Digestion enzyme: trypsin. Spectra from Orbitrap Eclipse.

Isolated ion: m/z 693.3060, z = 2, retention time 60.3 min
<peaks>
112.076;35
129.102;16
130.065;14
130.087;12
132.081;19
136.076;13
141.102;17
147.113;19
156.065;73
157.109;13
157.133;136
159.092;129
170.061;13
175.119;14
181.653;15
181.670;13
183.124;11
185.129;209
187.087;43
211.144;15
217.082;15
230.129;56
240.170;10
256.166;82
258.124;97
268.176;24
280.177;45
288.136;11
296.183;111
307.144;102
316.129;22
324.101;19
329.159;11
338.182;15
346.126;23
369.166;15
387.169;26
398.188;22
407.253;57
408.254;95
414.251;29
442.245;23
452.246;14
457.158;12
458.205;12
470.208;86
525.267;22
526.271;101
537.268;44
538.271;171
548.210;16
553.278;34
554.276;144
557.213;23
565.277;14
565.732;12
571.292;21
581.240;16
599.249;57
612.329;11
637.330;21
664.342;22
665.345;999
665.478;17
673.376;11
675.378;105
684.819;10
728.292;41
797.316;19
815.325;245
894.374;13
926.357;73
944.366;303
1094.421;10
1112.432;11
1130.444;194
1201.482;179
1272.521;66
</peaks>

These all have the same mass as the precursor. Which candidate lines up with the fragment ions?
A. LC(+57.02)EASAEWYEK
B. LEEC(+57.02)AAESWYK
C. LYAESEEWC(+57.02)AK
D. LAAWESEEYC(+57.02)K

Chosen: D (LAAWESEEYC(+57.02)K). Ion types: b and y; matched: 2 for A, 2 for B, 2 for C and 15 for D.

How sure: 99%
Peaks accounted for:
- y1-H2O, 129.102
- y1-NH3, 130.087
- imm(Y), 136.076
- y1, 147.113
- a2, 157.133
- imm(W), 159.092
- b2, 185.129
- int. ES, 217.082
- int. AW-CO, 230.129
- b3, 256.166
- int. AW, 258.124
- int. WE-CO, 288.136
- y2, 307.144
- int. WE, 316.129
- int. YC(+57.02), 324.101
- int. AAW, 329.159
- int. ESE, 346.126
- int. AWE, 387.169
- a4, 414.251
- b4, 442.245
- int. AAWE, 458.205
- y3, 470.208
- b5-H2O, 553.278
- y8-NH3++, 557.213
- y8++, 565.732
- b5, 571.292
- y4-H2O, 581.240
- y4, 599.249
- y5, 728.292
- y6-H2O, 797.316
- y6, 815.325
- y7-H2O, 926.357
- y7, 944.366
- y8-H2O, 1112.432
- y8, 1130.444
- y9, 1201.482
- y10, 1272.521